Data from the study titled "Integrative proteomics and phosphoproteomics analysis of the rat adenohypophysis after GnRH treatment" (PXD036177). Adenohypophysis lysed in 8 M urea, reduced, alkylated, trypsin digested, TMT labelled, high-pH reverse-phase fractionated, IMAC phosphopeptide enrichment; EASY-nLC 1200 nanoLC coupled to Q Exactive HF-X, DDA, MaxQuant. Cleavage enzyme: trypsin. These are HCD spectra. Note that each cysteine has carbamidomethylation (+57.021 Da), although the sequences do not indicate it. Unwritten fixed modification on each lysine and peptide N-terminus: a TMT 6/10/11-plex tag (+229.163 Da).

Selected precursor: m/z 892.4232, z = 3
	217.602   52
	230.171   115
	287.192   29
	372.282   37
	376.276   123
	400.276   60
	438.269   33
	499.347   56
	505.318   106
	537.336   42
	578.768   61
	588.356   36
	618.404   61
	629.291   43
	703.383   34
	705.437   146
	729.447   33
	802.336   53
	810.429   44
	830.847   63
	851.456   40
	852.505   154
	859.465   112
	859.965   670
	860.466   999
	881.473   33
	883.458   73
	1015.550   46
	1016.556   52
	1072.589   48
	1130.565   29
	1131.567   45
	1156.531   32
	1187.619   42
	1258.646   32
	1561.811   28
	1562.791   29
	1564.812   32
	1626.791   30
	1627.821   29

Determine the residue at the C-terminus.
Lysine, i.e. K.

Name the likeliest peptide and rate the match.
AHVTGDACDTCADGYFSLEK
Confidence in the match: almost certain
Other contenders: -

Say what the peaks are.
376.276 (y1), 505.318 (y2), 618.404 (y3), 705.437 (y4), 852.505 (y5), 1072.589 (y7), 1187.619 (y8), 1258.646 (y9), 438.269 (b2), 537.336 (b3), 810.429 (b6), 881.473 (b7), 1156.531 (b9), 578.768 (b9^2), 629.291 (b10^2), 802.336 (b13^2), 830.847 (b14^2), 230.171 (whole tag)